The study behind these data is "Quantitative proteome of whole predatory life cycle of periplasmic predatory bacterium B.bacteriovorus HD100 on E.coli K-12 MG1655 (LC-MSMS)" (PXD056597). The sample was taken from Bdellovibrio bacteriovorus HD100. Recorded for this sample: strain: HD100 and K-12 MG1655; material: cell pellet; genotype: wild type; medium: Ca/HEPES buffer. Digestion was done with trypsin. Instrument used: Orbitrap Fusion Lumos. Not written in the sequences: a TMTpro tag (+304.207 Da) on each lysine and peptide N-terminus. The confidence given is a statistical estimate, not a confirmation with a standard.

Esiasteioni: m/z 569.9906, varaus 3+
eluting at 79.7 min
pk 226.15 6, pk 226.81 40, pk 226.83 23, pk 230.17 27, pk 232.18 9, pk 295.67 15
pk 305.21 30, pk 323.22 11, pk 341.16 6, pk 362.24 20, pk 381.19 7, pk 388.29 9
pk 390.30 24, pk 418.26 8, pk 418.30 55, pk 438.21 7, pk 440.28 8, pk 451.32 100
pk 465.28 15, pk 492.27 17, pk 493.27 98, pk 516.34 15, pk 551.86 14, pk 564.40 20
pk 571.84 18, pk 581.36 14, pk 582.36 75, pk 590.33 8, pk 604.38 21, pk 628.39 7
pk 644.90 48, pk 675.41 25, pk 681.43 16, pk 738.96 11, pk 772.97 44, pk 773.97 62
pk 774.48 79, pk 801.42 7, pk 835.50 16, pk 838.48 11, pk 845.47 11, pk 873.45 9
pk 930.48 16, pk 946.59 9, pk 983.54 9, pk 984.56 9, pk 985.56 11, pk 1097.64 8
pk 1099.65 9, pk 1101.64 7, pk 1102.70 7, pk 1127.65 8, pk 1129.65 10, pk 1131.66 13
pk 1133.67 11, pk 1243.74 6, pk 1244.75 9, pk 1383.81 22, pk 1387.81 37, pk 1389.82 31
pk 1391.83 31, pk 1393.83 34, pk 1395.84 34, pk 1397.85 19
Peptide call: GMPPWGPVMK (confidence 0.99)
Mods: only the fixed ones
Calculated mass: 1706.9497 Da
Error: +0.1 ppm
Share of listed intensity explained: 31%
Protein: Cytochrome-c oxidase fixP chain (fixP, Q6MK03)
Protein positions: 145-154
Taxon: Bdellovibrio bacteriovorus
Measured neutral mass: 1706.950 Da
Annotated peaks:
m/z 451.32: y1
m/z 582.36: y2
m/z 681.43: y3
m/z 835.50: y5
m/z 362.24: b1
m/z 493.27: b2
m/z 590.33: b3
m/z 873.45: b5
m/z 930.48: b6
m/z 465.28: a2
m/z 845.47: a5
m/z 341.16: internal PWG
m/z 381.19: internal PPW
m/z 438.21: internal PPWG
m/z 305.21: tag ion